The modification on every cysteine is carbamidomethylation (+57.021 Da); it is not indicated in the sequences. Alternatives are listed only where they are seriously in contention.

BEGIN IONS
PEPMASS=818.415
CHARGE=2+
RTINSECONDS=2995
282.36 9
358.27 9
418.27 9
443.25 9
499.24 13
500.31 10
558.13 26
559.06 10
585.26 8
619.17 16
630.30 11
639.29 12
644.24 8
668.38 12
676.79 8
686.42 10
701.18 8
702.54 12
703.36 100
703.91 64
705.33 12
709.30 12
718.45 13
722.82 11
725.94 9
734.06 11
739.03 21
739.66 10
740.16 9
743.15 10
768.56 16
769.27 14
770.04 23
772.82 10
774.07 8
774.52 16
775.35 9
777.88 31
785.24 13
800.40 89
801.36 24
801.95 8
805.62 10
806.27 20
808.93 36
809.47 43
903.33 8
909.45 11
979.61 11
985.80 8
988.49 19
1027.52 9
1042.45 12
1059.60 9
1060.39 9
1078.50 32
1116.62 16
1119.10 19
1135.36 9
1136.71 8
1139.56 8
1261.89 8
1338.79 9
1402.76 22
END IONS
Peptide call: LSTFAGASSQQPQVSK
How sure: 0.90
Monoisotopic mass: 1634.8264 Da | Protein's organism: Prymnesium parvum | Measured neutral mass: 1634.815 Da
Interpreted peaks: 443.25 y4-H2O, 558.13 y5, 559.06 y5 isotope, 585.26 y12-H2O^2+, 630.30 b7-H2O, 686.42 y6, 718.45 y14^2+, 809.47 parent-H2O^2+, 988.49 y9, 1042.45 y10-NH3, 1059.60 y10, 1078.50 b11, 1116.62 y11, 1402.76 b14

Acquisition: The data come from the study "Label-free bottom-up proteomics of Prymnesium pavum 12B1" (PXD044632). Species: Prymnesium parvum. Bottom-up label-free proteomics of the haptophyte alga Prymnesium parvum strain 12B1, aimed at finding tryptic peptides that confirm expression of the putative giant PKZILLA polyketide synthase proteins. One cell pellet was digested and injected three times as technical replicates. Conditions of this sample: strain: 12B1; material: lyophilized cell pellet; extract: tryptic peptides (urea/SDS lysate). Digest: trypsin. Instrument: Orbitrap Fusion, CID. Fragment masses are of low resolution, good to about 0.5 m/z.